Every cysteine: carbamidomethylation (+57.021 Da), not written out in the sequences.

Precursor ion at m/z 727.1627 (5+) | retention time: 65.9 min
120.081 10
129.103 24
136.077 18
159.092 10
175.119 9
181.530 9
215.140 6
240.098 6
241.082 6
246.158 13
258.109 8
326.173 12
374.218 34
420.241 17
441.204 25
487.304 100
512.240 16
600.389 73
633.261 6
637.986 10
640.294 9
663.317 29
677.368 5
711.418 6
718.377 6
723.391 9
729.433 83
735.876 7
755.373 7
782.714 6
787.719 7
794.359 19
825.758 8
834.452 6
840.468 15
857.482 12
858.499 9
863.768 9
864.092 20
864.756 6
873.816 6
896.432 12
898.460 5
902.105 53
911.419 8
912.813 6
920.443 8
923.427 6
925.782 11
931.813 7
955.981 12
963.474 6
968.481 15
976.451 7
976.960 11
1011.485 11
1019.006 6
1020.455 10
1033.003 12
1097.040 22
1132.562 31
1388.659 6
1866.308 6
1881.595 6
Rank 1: KAGYQDMPEYENFKHLLQAPLDDAQEILQAR
Conf.: confident
Formula: C161H247N43O51S; Theoretical neutral mass: 3630.7777 Da; Precursor error: -0.2 ppm; Backbone bonds with an ion: 16 of 30; Protein's organism: Homo sapiens; Order taken from the database: K1-D6, P8-E9, Y10-L17, L21-D22
Annotated peaks: y4 at 487.304, y6 at 729.433, y5 at 600.389, b23^3 at 902.105, y3 at 374.218, b19^2 at 1132.562, b6 at 663.317, int(PLDD) at 441.204, b18^2 at 1097.040, b7 at 794.359, immonium Y at 136.077, y7-H2O^2 at 420.241, int(PLDDA) at 512.240, y7-NH3 at 840.468, y2 at 246.158, b17^2 at 1033.003, int(PLD) at 326.173, b24^3 at 925.782, b26^3 at 1011.485, b3-H2O^2 at 120.081, b9 at 1020.455, y1 at 175.119, b22^3 at 863.768, int(QE) at 258.109, b19^3 at 755.373, b20^3 at 787.719, int(PEYEN) at 633.261, y6-H2O at 711.418

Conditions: Material from Homo sapiens was analysed. Conditions of this sample: strain: HAP1; material: cells; genotype: ADO knockout, transfected with JUNB-FLAG plasmid; health: chronic myelogenous leukemia derived cell line; treatment: non-targeting control siRNA; dose: 25 nM siRNA; medium: IMDM; extract: JUNB-FLAG immunoprecipitation (Flag-Trap), Arg-C digest. Instrument: Orbitrap Eclipse (fragmentation by HCD).